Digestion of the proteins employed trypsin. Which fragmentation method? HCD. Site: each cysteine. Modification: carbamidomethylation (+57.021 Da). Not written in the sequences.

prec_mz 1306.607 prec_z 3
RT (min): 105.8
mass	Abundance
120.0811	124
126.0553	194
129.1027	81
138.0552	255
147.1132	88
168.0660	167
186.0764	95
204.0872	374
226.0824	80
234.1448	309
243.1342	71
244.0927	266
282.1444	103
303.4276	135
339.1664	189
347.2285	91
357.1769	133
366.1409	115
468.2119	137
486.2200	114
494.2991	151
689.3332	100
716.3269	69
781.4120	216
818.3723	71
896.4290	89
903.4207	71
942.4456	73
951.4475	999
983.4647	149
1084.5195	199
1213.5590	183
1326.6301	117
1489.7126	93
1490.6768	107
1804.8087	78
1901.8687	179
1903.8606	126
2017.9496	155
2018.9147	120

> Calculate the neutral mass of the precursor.
Multiplying (m/z − 1.00728) by 3 gives a neutral mass of 3916.799 Da.

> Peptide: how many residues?
Length: 35 residues.

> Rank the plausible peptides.
ENLEFTMTNNGHTVSIDLPPSMYLETSDGTEFISK
Probability: 0.99

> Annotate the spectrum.
147.1132 y1, 234.1448 y2, 347.2285 y3, 494.2991 y4, 781.4120 y7, 896.4290 y8, 983.4647 y9, 1084.5195 y10, 1213.5590 y11, 1326.6301 y12, 1489.7126 y13, 1804.8087 y16, 1901.8687 y17, 951.4475 y17²⁺, 244.0927 b2, 357.1769 b3, 486.2200 b4, 1903.8606 b17, 129.1027 y1-H2O, 942.4456 y17-H2O²⁺, 226.0824 b2-H2O, 339.1664 b3-H2O, 468.2119 b4-H2O, 716.3269 b6-H2O, 243.1342 int. LE, 282.1444 int. PPS, 689.3332 int. PPSMYL, 120.0811 imm F

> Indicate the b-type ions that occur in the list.
b2, b3, b4 and b17.

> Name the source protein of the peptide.
Carbonic anhydrase 6 (Ca6, P18761, Mus musculus), residues 73 to 107 (shared; other genes: 1).

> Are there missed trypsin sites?
No site was missed.